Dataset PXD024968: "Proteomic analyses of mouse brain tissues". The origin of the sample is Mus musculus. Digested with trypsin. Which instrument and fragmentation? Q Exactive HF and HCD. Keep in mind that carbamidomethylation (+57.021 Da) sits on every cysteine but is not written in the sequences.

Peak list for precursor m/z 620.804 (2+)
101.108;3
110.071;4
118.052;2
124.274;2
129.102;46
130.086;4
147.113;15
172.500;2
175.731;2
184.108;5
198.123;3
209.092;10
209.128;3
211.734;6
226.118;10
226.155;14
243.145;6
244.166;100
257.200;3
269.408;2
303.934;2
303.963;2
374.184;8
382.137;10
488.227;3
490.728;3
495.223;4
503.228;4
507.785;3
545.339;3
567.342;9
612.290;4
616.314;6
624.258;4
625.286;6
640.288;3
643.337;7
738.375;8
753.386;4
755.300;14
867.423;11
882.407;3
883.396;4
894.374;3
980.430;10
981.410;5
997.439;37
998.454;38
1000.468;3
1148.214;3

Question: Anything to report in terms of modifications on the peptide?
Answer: No.

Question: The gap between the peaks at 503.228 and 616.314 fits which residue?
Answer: Observed difference: 113.086. Matching residue: leucine or isoleucine (L/I). Residue mass: 113.084.

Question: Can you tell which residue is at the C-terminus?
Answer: K, lysine.

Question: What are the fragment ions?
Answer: Imm-K at 101.108; Imm-H at 110.071; y1-H2O+ at 129.102; y1-NH3+ at 130.086; y1+ at 147.113; b2-NH3+ at 226.118; y2-H2O+ at 226.155; b2+ at 243.145; y2+ at 244.166; b3+ at 374.184; int HED at 382.137; y4+ at 488.227; y8-H2O++ at 490.728; int IHED at 495.223; b4+ at 503.228; prec-NH3++ at 612.290; b5+ at 616.314; y5+ at 625.286; y6+ at 738.375; y7+ at 867.423; b7+ at 882.407; b8-NH3+ at 980.430; b8+ at 997.439; y8+ at 998.454

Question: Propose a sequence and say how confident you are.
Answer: NKMEIHEDPK (99%)

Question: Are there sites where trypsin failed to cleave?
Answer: The peptide has 1, after K2.

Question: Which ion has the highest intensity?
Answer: The peak at m/z 244.166 belongs to y2+, i.e. the last 2 residues (PK), charge 1+.

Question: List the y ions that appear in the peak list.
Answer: y1, y2, y4, y5, y6, y7 and y8.